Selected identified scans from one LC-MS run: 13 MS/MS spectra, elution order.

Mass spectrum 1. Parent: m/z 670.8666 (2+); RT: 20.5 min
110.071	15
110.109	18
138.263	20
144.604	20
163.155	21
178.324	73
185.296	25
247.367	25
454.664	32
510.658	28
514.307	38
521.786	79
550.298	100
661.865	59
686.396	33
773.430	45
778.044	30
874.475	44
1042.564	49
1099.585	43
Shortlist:
1. AGLGPATSTAPNRK: 0.90
What each peak is: 514.307 y4, 521.786 y10^2, 550.298 y11^2, 661.865 parent-18^2, 686.396 y6, 773.430 y7, 874.475 y8, 1042.564 y10, 1099.585 y11

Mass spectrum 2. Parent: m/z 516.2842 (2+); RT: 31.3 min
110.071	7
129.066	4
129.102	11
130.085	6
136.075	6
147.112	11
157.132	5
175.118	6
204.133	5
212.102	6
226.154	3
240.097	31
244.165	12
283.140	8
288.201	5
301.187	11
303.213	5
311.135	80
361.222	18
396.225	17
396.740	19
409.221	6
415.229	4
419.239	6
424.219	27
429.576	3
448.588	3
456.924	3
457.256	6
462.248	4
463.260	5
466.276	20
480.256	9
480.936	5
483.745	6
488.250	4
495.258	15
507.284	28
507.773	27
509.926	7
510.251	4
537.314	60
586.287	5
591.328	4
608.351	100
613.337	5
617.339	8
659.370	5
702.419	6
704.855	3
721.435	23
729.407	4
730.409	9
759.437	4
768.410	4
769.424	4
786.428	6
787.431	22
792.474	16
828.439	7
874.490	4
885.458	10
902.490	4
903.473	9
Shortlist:
1. (-17.03)-QQALAAYRK: 0.99
What each peak is: 129.102 y1-18, 130.085 y1-17, 136.075 immonium Y, 147.112 y1, 212.102 a2, 240.097 b2, 283.140 a3, 303.213 y2, 311.135 b3, 361.222 y6^2, 396.225 a4, 396.740 y7^2, 424.219 b4, 462.248 int(AAYR), 466.276 y3, 495.258 b5, 507.284 parent-18^2, 507.773 parent-17^2, 537.314 y4, 591.328 y5-17, 608.351 y5, 721.435 y6, 792.474 y7, 885.458 b8

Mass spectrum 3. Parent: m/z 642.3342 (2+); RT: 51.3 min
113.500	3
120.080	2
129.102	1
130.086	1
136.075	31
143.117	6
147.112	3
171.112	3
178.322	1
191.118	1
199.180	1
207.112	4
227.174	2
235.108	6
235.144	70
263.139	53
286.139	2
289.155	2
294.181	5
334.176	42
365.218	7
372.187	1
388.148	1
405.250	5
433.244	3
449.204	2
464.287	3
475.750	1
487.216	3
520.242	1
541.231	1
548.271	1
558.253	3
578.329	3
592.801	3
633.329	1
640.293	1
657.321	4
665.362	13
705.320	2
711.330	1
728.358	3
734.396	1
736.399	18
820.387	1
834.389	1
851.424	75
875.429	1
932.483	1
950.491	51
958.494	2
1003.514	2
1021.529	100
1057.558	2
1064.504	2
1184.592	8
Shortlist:
1. VYAVDASNVAFK: 0.99
What each peak is: 120.080 immonium F, 129.102 y1-18, 130.086 y1-17, 136.075 immonium Y, 143.117 int(AV-28), 147.112 y1, 171.112 int(AV), 207.112 int(YA-28), 235.108 int(YA), 235.144 a2, 263.139 b2, 286.139 int(AVD), 294.181 y2, 334.176 b3, 365.218 y3, 372.187 int(ASNV), 388.148 int(DASN), 405.250 a4, 433.244 b4, 449.204 int(YAVD), 464.287 y4, 475.750 y9^2, 548.271 b5, 578.329 y5, 592.801 y11^2, 633.329 parent-18^2, 665.362 y6, 736.399 y7, 820.387 b8, 851.424 y8, 932.483 y9-18, 950.491 y9, 1003.514 y10-18, 1021.529 y10, 1184.592 y11

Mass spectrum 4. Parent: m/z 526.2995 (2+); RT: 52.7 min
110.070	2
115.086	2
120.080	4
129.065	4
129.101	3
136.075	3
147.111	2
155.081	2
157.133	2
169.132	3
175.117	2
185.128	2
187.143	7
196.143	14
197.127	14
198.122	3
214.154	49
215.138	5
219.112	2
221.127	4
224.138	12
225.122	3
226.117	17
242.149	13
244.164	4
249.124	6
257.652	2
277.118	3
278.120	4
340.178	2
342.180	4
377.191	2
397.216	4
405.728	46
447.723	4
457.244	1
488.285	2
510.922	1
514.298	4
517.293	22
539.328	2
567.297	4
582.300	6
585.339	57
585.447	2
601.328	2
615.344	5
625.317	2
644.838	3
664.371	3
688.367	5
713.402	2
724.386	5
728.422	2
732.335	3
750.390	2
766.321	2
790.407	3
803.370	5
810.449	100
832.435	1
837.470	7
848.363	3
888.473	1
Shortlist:
1. QIPQPPFPK: 0.99
What each peak is: 120.080 immonium F, 129.101 y1-18, 147.111 y1, 198.122 int(PQ-28), 214.154 a2, 224.138 b2-18, 225.122 b2-17, 226.117 int(PQ), 242.149 b2, 244.164 y2, 342.180 int(PPF), 397.216 y7-17^2, 405.728 y7^2, 488.285 y4, 517.293 parent-18^2, 585.339 y5, 713.402 y6, 810.449 y7

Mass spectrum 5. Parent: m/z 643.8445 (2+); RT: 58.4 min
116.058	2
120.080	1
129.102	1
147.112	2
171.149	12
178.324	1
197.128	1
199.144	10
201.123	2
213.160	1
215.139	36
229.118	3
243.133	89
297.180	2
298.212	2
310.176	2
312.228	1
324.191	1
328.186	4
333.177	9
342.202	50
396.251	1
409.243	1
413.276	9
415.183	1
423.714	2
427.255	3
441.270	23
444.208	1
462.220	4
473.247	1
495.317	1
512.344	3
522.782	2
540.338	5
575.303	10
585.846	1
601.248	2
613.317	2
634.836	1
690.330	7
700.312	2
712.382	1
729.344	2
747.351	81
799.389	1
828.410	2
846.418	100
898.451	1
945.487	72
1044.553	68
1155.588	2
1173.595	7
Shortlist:
1. LEVVVGDLEGEK: 0.99
What each peak is: 129.102 y1-18, 147.112 y1, 171.149 int(VV-28), 199.144 int(VV), 201.123 int(EV-28), 215.139 a2, 229.118 int(EV), 243.133 b2, 298.212 int(VVV), 310.176 int(EVV-18), 324.191 b3-18, 328.186 int(EVV), 333.177 y3, 342.202 b3, 413.276 a4, 415.183 int(GDLE), 423.714 y8^2, 427.255 int(EVVV), 441.270 b4, 444.208 y4-18, 462.220 y4, 473.247 y9^2, 512.344 a5, 522.782 y10^2, 540.338 b5, 575.303 y5, 634.836 parent-18^2, 690.330 y6, 712.382 b7, 729.344 y7-18, 747.351 y7, 828.410 y8-18, 846.418 y8, 945.487 y9, 1044.553 y10, 1155.588 y11-18, 1173.595 y11

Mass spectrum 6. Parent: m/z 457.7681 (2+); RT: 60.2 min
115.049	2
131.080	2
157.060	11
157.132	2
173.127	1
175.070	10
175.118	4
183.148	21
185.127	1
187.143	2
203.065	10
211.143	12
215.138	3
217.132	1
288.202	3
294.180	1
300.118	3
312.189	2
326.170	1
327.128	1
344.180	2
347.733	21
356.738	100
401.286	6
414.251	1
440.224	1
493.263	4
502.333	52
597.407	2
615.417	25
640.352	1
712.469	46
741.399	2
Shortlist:
1. SDPLTILR: 0.99
What each peak is: 175.070 a2, 175.118 y1, 183.148 int(PL-28), 187.143 int(LT-28), 203.065 b2, 211.143 int(PL), 215.138 int(LT), 288.202 y2, 294.180 int(PLT-18), 300.118 b3, 312.189 int(PLT), 326.170 int(DPL), 347.733 y6-18^2, 356.738 y6^2, 401.286 y3, 414.251 y7^2, 502.333 y4, 597.407 y5-18, 615.417 y5, 712.469 y6

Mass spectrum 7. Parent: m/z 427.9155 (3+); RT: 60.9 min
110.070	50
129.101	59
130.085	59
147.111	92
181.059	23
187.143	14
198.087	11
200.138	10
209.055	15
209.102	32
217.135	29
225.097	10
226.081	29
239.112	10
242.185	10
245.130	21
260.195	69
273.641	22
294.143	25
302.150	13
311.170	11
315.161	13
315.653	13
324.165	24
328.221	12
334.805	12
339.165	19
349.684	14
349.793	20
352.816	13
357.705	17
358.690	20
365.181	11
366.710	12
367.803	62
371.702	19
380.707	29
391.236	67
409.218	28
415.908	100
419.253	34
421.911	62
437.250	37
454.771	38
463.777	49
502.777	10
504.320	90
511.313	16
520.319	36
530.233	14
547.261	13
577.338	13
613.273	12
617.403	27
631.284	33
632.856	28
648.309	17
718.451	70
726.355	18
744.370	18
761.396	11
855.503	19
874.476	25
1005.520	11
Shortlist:
1. QNLAHTILMLK: 0.99
What each peak is: 110.070 immonium H, 129.101 y1-18, 130.085 y1-17, 147.111 y1, 209.102 int(AH), 217.135 int(LM-28), 225.097 b2-18, 226.081 b2-17, 239.112 int(HT), 242.185 y2-18, 245.130 int(LM), 260.195 y2, 273.641 b5-18^2, 324.165 b6-18^2, 328.221 int(TIL), 339.165 b3-17, 380.707 b7-18^2, 391.236 y3, 409.218 b4-18, 419.253 y7-18^2, 421.911 parent-18^3, 437.250 b8-18^2, 454.771 y8-18^2, 463.777 y8^2, 504.320 y4, 511.313 y9-18^2, 520.319 y9^2, 547.261 b5-17, 577.338 y10^2, 617.403 y5, 648.309 b6-17, 718.451 y6, 761.396 b7-17, 855.503 y7, 874.476 b8-17, 1005.520 b9-17

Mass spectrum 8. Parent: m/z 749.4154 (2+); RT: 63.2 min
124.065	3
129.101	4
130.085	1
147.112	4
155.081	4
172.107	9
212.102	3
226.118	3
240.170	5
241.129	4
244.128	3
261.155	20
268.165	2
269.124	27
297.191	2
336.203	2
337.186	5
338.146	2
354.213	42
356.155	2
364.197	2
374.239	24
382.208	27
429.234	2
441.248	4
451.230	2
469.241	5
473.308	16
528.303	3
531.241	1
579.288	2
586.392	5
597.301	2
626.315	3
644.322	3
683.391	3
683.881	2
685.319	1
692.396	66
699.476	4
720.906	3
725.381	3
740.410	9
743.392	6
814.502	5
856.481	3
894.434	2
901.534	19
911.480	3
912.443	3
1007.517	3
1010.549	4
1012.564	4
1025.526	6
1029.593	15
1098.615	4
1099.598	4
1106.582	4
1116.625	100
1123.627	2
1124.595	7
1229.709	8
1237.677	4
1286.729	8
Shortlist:
1. GGPGISQSDLLVINK: 0.99
What each peak is: 129.101 y1-18, 130.085 y1-17, 147.112 y1, 155.081 int(GP), 212.102 b3, 241.129 a4, 244.128 y2-17, 261.155 y2, 268.165 int(PGI), 269.124 b4, 354.213 a5, 364.197 b5-18, 374.239 y3, 382.208 b5, 429.234 int(SDLL), 441.248 a6, 451.230 b6-18, 469.241 b6, 473.308 y4, 579.288 b7-18, 586.392 y5, 597.301 b7, 683.391 y13-18^2, 683.881 y13-17^2, 692.396 y13^2, 699.476 y6, 720.906 y14^2, 740.410 parent-18^2, 814.502 y7, 894.434 b10-18, 901.534 y8, 912.443 b10, 1007.517 b11-18, 1012.564 y9-17, 1025.526 b11, 1029.593 y9, 1098.615 y10-18, 1099.598 y10-17, 1106.582 b12-18, 1116.625 y10, 1124.595 b12, 1229.709 y11, 1237.677 b13, 1286.729 y12

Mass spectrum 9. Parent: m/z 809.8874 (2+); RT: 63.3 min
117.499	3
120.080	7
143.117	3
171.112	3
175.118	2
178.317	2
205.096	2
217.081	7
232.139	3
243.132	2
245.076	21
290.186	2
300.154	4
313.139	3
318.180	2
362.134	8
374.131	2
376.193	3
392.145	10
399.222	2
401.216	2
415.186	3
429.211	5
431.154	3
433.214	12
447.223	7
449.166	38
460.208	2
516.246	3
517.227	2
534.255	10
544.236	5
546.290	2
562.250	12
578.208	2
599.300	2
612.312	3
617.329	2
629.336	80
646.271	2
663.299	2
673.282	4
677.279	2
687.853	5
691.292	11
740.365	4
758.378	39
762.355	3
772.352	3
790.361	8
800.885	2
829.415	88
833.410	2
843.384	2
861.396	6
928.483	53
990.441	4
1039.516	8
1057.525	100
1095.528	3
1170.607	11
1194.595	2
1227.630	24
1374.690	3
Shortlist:
1. DEFGIEVAEPVGGSGR: 0.99
What each peak is: 120.080 immonium F, 143.117 int(GI-28), 171.112 int(GI), 175.118 y1, 205.096 int(FG), 217.081 a2, 232.139 y2, 243.132 int(IE), 245.076 b2, 300.154 int(GIE), 318.180 int(FGI), 374.131 b3-18, 376.193 y4, 392.145 b3, 399.222 int(GIEV), 431.154 b4-18, 433.214 y5, 447.223 int(EFGI), 449.166 b4, 534.255 a5, 544.236 b5-18, 562.250 b5, 612.312 y7-17, 629.336 y7, 663.299 a6, 673.282 b6-18, 687.853 y14^2, 691.292 b6, 740.365 y8-18, 758.378 y8, 772.352 b7-18, 790.361 b7, 800.885 parent-18^2, 829.415 y9, 843.384 b8-18, 861.396 b8, 928.483 y10, 990.441 b9, 1039.516 y11-18, 1057.525 y11, 1170.607 y12, 1227.630 y13, 1374.690 y14

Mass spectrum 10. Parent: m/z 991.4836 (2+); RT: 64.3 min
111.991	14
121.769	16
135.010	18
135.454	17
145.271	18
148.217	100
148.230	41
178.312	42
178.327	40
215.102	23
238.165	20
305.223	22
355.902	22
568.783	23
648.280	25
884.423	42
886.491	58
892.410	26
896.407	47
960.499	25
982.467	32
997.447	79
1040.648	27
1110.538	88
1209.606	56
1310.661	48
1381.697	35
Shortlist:
1. VDIDGTATVLTAHDC(+125.05)AVR: 0.90
What each peak is: 215.102 b2, 884.423 y16^2, 896.407 y7, 982.467 parent-18^2, 997.447 y8, 1110.538 y9, 1209.606 y10, 1310.661 y11, 1381.697 y12

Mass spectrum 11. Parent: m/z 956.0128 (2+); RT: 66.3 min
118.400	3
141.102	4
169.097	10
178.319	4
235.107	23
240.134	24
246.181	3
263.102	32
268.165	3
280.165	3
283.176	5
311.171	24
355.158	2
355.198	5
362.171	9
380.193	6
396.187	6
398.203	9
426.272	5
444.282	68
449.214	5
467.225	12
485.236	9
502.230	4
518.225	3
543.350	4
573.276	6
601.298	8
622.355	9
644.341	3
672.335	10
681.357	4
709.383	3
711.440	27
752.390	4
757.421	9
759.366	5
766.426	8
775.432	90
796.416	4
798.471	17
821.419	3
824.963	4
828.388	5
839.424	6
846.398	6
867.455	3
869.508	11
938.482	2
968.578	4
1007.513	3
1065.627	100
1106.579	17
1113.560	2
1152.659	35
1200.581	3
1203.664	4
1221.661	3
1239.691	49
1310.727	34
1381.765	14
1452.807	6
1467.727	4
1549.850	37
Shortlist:
1. DFVPAAASSPVASPAVPTVK: 0.99
What each peak is: 141.102 int(PA-28), 169.097 int(PA), 235.107 a2, 240.134 int(PAA), 246.181 y2, 263.102 b2, 268.165 int(VPA), 311.171 int(PAAA), 355.198 int(SPVA), 362.171 b3, 398.203 int(PAAAS), 426.272 y4-18, 444.282 y4, 485.236 int(PAAASS), 543.350 y5, 601.298 b6, 644.341 a7, 672.335 b7, 711.440 y7, 759.366 b8, 766.426 y17-18^2, 775.432 y17^2, 798.471 y8, 824.963 y18^2, 828.388 b9-18, 846.398 b9, 869.508 y9, 968.578 y10, 1065.627 y11, 1113.560 b12, 1152.659 y12, 1200.581 b13, 1239.691 y13, 1310.727 y14, 1381.765 y15, 1452.807 y16, 1549.850 y17

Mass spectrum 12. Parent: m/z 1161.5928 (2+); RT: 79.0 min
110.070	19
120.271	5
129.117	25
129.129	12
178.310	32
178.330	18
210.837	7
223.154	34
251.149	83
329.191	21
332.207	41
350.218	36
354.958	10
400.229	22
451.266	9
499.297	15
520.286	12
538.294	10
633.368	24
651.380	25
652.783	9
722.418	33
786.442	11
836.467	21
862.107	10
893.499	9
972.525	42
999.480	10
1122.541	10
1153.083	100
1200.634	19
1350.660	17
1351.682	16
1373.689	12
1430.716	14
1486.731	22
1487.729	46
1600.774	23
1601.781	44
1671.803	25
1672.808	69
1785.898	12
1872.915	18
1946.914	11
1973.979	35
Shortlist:
1. HLVTSLANGGGDLDWSSLVAGPR: 0.99
What each peak is: 110.070 immonium H, 223.154 a2, 251.149 b2, 329.191 y3, 332.207 b3-18, 350.218 b3, 400.229 y4, 451.266 b4, 499.297 y5, 520.286 b5-18, 538.294 b5, 633.368 b6-18, 651.380 b6, 722.418 b7, 786.442 y8, 836.467 b8, 972.525 y9, 1122.541 b12, 1153.083 parent-17^2, 1200.634 y11, 1350.660 b14, 1486.731 y15, 1600.774 y16, 1601.781 y16 M+1, 1671.803 y17

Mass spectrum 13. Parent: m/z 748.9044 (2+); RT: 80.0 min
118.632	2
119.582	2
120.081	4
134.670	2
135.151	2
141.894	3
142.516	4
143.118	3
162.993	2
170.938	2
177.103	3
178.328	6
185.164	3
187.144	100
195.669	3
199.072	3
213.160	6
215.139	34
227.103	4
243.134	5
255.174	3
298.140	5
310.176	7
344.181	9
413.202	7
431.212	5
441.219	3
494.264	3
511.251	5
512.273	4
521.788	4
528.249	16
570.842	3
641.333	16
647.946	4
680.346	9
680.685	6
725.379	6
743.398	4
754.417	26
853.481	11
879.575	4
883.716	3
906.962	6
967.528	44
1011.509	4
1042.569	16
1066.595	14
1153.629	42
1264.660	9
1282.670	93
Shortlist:
1. TIESVNVIISMYK: 0.99
What each peak is: 185.164 int(VI-28), 187.144 a2, 213.160 int(VI), 215.139 b2, 243.134 int(IE), 310.176 y2, 344.181 b3, 413.202 b4-18, 431.212 b4, 441.219 y3, 512.273 b5-18, 528.249 y4, 641.333 y5, 725.379 b7-18, 743.398 b7, 754.417 y6, 853.481 y7, 967.528 y8, 1066.595 y9, 1153.629 y10, 1264.660 y11-18, 1282.670 y11

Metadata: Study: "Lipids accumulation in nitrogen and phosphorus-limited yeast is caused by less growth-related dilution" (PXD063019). Organisms in this study: Yarrowia lipolytica and Rhodotorula toruloides. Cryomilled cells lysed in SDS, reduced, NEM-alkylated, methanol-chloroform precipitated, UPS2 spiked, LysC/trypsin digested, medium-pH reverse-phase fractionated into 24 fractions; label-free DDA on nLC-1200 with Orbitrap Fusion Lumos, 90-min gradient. The sample: strain: IFO0880; material: cells; method: label-free data-dependent acquisition, Orbitrap Fusion Lumos. The sample was digested using trypsin. Dissociation method: HCD.